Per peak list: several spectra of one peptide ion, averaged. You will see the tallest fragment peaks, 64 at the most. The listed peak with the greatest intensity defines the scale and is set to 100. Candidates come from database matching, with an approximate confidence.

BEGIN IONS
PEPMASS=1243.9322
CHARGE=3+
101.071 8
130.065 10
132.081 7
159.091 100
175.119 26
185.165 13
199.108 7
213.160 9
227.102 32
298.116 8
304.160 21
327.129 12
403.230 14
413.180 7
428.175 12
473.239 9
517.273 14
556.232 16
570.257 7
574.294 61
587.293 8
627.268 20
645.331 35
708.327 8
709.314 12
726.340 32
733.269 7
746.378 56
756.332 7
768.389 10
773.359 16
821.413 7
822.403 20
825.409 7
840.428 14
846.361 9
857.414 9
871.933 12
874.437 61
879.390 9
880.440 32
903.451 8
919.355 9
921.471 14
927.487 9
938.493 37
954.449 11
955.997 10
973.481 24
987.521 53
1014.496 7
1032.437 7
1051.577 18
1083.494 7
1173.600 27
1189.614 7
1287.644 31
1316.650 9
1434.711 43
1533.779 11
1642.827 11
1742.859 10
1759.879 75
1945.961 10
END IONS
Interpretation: VLPDNTQAVIDESSWQ(+0.98)WPEVFNWLQTAGNVER
Certainty: 60%
Lower-ranked matches: VLPDN(+0.98)TQAVIDESSWQWPEVFNWLQTAGNVER, probability 35%
Assigned peaks under the best match:
175.119 y1 +R
304.160 y2 +E
403.230 y3 +V
517.273 y4 +N
574.294 y5 +G
645.331 y6 +A
746.378 y7 +T
874.437 y8 +Q
987.521 y9 +L
1173.600 y10 +W
1287.644 y11 +N
1434.711 y12 +F
1533.779 y13 +V
1759.879 y15 +PE
880.440 y15(2+)
1945.961 y16 +W
973.481 y16(2+)
213.160 b2 +VL
768.389 b7
938.493 b9 +AV
1051.577 b10 +I
857.414 y8-NH3
1742.859 y15-NH3
871.933 y15-NH3(2+)
821.413 b8-H2O
822.403 b8-NH3
921.471 b9-NH3
185.165 a2
199.108 internal PE-CO
227.102 internal PE
327.129 internal PDN
413.180 internal Q(+0.98)WP
428.175 internal PDNT
473.239 internal PEVF
556.232 internal PDNTQ
627.268 internal PDNTQA
773.359 internal PEVFNW
101.071 imm Q
159.091 imm W

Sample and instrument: Sample from Escherichia coli. Ion dissociation was performed by HCD.